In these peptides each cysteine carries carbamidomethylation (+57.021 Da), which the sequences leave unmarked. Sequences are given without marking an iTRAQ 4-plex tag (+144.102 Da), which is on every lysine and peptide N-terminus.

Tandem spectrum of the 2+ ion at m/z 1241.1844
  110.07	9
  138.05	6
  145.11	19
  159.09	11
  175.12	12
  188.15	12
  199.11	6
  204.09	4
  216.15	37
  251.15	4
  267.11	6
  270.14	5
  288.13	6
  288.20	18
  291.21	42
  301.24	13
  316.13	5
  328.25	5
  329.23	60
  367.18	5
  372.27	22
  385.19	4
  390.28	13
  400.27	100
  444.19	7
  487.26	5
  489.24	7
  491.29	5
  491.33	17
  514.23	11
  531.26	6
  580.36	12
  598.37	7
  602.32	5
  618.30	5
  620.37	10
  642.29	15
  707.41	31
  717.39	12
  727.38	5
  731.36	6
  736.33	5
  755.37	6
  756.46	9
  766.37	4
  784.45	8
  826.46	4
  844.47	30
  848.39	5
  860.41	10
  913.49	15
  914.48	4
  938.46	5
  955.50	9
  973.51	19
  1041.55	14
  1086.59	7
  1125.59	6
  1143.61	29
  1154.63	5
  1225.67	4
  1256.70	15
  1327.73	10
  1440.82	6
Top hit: ALAPTWEQLALGLEHSETVK (99%)
Mods: only the fixed ones; Matched intensity: 83%; Cleavages seen: 18 of 19; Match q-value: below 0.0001; Order taken from the database: P4-T5
Explained peaks: 110.07 is imm(H), 145.11 is cleaved tag, 159.09 is imm(W), 188.15 is a1, 199.11 is internal-PT, 216.15 is b1, 267.11 is internal-EH, 270.14 is internal-APT, 288.13 is internal-TW, 291.21 is y1, 301.24 is a2, 316.13 is internal-WE, 329.23 is b2, 367.18 is internal-PTW-H2O, 372.27 is a3, 385.19 is internal-PTW, 390.28 is y2, 400.27 is b3, 444.19 is internal-WEQ, 491.33 is y3, 514.23 is internal-PTWE, 580.36 is b5-H2O, 598.37 is b5, 620.37 is y4, 642.29 is internal-PTWEQ, 707.41 is y5, 755.37 is internal-PTWEQL, 756.46 is a6, 784.45 is b6, 826.46 is y6-H2O, 844.47 is y6, 913.49 is b7, 955.50 is y7-H2O, 973.51 is y7, 1041.55 is b8, 1086.59 is y8, 1125.59 is y9-H2O, 1143.61 is y9, 1154.63 is b9, 1225.67 is b10, 1256.70 is y10, 1327.73 is y11, 1440.82 is y12

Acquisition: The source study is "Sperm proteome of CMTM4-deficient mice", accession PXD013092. The material is from Mus musculus. Sample conditions: material: sperm; itraq mix: Cmtm4 knockout and wild type. Protein digestion was performed with trypsin. The peptides were measured on Q Exactive.